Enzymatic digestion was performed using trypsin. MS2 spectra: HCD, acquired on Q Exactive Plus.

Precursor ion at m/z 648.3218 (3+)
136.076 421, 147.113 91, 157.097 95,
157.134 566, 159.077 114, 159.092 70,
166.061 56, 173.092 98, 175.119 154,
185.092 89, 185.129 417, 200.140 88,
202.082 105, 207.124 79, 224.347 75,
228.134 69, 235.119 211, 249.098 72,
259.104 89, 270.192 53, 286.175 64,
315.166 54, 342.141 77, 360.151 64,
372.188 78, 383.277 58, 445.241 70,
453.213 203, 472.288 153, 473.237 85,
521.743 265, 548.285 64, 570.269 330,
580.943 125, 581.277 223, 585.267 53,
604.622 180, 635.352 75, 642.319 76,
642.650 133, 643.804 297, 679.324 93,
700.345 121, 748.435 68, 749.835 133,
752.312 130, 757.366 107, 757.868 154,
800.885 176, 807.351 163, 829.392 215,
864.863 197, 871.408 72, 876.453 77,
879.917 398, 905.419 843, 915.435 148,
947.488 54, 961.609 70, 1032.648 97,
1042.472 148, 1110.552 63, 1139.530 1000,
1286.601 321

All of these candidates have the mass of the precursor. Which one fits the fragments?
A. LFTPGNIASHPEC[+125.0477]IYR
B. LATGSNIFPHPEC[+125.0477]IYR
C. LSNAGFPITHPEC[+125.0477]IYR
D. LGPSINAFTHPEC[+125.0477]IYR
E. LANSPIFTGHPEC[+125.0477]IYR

B

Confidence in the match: high
Fragment matches:
175.119: y(1)
679.324: y(4)
905.419: y(6)
453.213: y(6)++
1042.472: y(7)
521.743: y(7)++
1139.530: y(8)
570.269: y(8)++
1286.601: y(9)
643.804: y(9)++
700.345: y(10)++
757.366: y(11)++
800.885: y(12)++
829.392: y(13)++
879.917: y(14)++
915.435: y(15)++
185.129: b(2)
286.175: b(3)
871.408: y(14)-NH3++
157.134: a(2)
642.319: precursor-H2O+++
642.650: precursor-NH3+++
159.077: int(TG)
173.092: int(AT)
200.140: int(NI-CO)
202.082: int(SN)
207.124: int(PH-CO)
228.134: int(NI)
235.119: int(PH)
259.104: int(GSN)
315.166: int(SNI)
360.151: int(TGSN)
372.188: int(GSNI)
136.076: immonium Y
757.868: y(11)++ iso1